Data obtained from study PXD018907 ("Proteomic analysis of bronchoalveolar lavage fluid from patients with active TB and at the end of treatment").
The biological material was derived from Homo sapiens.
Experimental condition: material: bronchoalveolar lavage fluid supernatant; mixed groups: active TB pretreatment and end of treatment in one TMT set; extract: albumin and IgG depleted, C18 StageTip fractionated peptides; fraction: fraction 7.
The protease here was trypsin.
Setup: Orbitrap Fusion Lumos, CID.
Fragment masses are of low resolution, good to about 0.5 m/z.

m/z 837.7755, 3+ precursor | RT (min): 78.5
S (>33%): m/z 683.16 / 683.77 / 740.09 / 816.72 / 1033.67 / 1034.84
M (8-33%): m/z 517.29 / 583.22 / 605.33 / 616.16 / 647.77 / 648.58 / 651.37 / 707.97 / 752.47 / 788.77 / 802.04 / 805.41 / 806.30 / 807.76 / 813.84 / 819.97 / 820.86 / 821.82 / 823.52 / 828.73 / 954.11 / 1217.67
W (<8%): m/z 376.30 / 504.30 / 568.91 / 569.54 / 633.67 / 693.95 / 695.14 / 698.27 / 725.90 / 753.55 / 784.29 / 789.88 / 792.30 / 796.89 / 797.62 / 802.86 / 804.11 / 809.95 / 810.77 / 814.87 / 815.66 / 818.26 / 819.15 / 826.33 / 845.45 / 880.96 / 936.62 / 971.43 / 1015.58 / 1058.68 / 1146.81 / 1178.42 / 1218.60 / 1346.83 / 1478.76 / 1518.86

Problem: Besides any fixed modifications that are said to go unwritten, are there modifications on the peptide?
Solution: Yes, it carries a TMT 6/10/11-plex tag on the N-terminus, carbamidomethylation on C4, oxidation on M5 and a TMT 6/10/11-plex tag on K18.

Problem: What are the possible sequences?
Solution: [TMT6plex]-TFSC[Carbamidomethyl]M[Oxidation]VGHEALPLAFTQK[TMT6plex]
Conf.: highly likely

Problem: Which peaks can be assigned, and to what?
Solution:
376.30 y(1)
504.30 y(2)
517.29 y(7)²⁺
583.22 b(8)²⁺
605.33 y(3)
647.77 b(9)²⁺
683.77 b(10)²⁺
740.09 b(11)²⁺
752.47 y(4)
753.55 y(4) iso1
788.77 b(12)²⁺
805.41 y(5)-H2O
823.52 y(5)
936.62 y(6)
954.11 b(15)²⁺
971.43 b(6)
1015.58 y(7)-H2O
1033.67 y(7)
1034.84 y(7) iso1
1146.81 y(8)
1217.67 y(9)
1218.60 y(9) iso1
1346.83 y(10)
1478.76 b(11)